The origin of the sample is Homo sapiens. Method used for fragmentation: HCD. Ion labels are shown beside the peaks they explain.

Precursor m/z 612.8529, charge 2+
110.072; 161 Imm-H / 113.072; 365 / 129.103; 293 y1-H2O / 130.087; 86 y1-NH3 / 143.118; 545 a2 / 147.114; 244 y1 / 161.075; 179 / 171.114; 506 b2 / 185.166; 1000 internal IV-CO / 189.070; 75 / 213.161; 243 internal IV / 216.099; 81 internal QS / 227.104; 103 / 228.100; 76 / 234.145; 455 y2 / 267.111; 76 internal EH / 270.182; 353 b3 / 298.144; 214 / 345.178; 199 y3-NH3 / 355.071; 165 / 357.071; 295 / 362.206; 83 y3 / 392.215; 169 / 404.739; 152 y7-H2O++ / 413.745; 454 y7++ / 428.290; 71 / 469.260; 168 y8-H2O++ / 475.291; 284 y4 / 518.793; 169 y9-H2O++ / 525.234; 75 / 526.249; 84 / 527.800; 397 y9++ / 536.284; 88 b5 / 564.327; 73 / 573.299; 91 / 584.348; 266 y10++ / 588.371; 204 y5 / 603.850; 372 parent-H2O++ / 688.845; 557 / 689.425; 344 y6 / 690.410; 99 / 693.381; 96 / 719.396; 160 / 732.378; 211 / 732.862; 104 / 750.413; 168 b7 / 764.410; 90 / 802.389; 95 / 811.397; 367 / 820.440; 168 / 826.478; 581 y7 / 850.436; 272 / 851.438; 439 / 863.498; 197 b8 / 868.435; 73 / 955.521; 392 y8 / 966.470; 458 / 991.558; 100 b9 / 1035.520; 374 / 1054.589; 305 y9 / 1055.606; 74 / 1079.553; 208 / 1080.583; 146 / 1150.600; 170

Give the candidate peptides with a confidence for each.
GIVEHTLLQSK
Posterior probability: 99%
Also possible: n/a

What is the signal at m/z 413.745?
m/z 413.745 is due to y7++, that is, the last 7 residues (HTLLQSK), charge 2+.

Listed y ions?
y1, y2, y3, y4, y5, y6, y7, y8, y9 and y10.